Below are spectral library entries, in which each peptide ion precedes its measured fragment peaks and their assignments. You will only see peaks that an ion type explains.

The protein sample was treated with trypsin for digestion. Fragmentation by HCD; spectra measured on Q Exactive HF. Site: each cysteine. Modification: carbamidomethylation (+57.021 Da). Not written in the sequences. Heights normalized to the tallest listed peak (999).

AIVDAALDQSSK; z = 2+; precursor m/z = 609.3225
129.102 | 53 = y1-H2O
130.086 | 20 = y1-NH3
147.113 | 32 = y1
157.134 | 999 = a2
185.129 | 346 = b2
187.071 | 27 = internal-DA
187.108 | 43 = internal-VD-CO
215.103 | 113 = internal-VD
234.145 | 32 = y2
244.092 | 49 = internal-DQ
258.109 | 77 = internal-DAA
284.197 | 30 = b3
286.139 | 77 = internal-VDA
300.156 | 30 = internal-ALD
321.177 | 88 = y3
357.177 | 79 = internal-LDQ
371.193 | 63 = internal-DAAL
399.224 | 36 = b4
428.214 | 31 = internal-ALDQ
431.225 | 38 = y4-H2O
432.208 | 79 = y4-NH3
449.235 | 111 = y4
470.262 | 34 = b5
564.262 | 184 = y5
677.346 | 207 = y6
748.384 | 231 = y7
819.420 | 252 = y8
934.447 | 393 = y9
1033.516 | 307 = y10
ID confidence: confident, 99%

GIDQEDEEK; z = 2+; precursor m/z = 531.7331
102.056 | 37 = Imm-E
129.102 | 69 = y1-H2O
130.086 | 44 = y1-NH3
143.118 | 999 = a2
147.113 | 94 = y1
171.113 | 83 = b2
227.066 | 29 = internal-ED-H2O
244.093 | 88 = internal-DQ
245.077 | 30 = internal-ED
258.145 | 58 = a3
276.155 | 73 = y2
373.136 | 31 = internal-DQE
387.188 | 65 = y3-H2O
405.198 | 49 = y3
488.163 | 31 = internal-DQED
520.226 | 118 = y4
631.258 | 25 = y5-H2O
649.267 | 131 = y5
759.314 | 32 = y6-H2O
760.302 | 116 = y6-NH3
777.329 | 75 = y6
874.342 | 34 = y7-H2O
875.328 | 38 = y7-NH3
892.354 | 480 = y7
ID confidence: confident, 99%

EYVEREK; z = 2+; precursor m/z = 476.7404
102.056 | 95 = a1
129.102 | 147 = y1-H2O
130.087 | 128 = y1-NH3
136.076 | 448 = Imm-Y
147.113 | 151 = y1
265.118 | 839 = a2
275.103 | 122 = b2-H2O
286.151 | 63 = internal-ER
293.113 | 142 = b2
330.687 | 212 = y5++
374.171 | 49 = b3-H2O
412.219 | 123 = y6++
414.245 | 57 = y3-H2O
415.230 | 42 = y3-NH3
432.257 | 291 = y3
467.735 | 757 = parent-H2O++
543.289 | 195 = y4-H2O
544.271 | 74 = y4-NH3
561.299 | 715 = y4
642.357 | 79 = y5-H2O
643.342 | 87 = y5-NH3
659.318 | 53 = b5-H2O
660.368 | 999 = y5
788.358 | 82 = b6-H2O
806.369 | 102 = b6
823.431 | 110 = y6
ID confidence: confident, 99%